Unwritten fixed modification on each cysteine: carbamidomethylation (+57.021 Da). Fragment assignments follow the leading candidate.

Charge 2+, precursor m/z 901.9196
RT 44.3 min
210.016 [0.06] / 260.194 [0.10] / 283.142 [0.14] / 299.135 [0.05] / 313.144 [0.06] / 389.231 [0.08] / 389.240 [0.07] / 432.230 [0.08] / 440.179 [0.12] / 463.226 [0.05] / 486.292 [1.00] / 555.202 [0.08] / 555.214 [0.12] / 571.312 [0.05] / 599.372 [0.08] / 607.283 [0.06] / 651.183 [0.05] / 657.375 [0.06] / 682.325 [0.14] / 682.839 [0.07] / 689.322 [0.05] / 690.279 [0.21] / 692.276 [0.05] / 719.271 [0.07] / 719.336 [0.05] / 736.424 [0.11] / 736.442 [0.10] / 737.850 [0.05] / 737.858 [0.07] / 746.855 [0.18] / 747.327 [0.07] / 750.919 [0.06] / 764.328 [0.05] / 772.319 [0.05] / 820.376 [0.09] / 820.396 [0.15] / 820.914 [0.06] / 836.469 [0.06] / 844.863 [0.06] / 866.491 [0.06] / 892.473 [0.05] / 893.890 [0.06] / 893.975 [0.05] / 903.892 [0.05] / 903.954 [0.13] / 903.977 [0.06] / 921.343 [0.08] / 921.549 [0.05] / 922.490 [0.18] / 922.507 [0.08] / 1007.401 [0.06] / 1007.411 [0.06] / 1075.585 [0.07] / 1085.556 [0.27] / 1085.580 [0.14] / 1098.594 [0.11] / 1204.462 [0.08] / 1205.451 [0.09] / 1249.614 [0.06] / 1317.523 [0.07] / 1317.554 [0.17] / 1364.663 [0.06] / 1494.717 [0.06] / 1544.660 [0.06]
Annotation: 260.19 y2 +IK; 389.24 y3 +E; 486.29 y4 +P; 599.37 y5 +I; 736.44 y6 +H; 922.51 y8 +GE; 1085.56 y9 +Y; 682.33 y11++ +DY; 746.86 y12++ +E; 820.38 y13++ +F; 440.18 b3 +YFE; 555.21 b4 +D; 1204.46 b9; 1317.55 b10 +I; 772.32 b12++ +PE; 737.85 y12-H2O++; 283.14 a2
First choice: YFEDYYGEHIPEIK - very strong, 99%
Calculated monoisotopic mass: 1801.8199 Da; Mass error: +2.6 ppm; Bonds covered: 11 of 13; Measured neutral mass: 1801.825 Da; Order not fixed by the main ion series: G7-E8, I13-K14

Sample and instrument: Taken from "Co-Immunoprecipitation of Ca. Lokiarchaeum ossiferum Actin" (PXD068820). Origin (species): Candidatus Lokiarchaeum ossiferum. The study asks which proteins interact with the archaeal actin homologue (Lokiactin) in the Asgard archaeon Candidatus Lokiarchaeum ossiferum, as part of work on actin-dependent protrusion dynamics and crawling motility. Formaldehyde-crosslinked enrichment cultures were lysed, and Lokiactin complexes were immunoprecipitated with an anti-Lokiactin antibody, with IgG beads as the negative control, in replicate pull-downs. Sample conditions: material: formaldehyde-crosslinked cell lysate; treatment: IgG beads (control); extract: immunoprecipitation, on-bead digest. The peptides come from proteins digested with trypsin. For these measurements the instrument was timsTOF HT.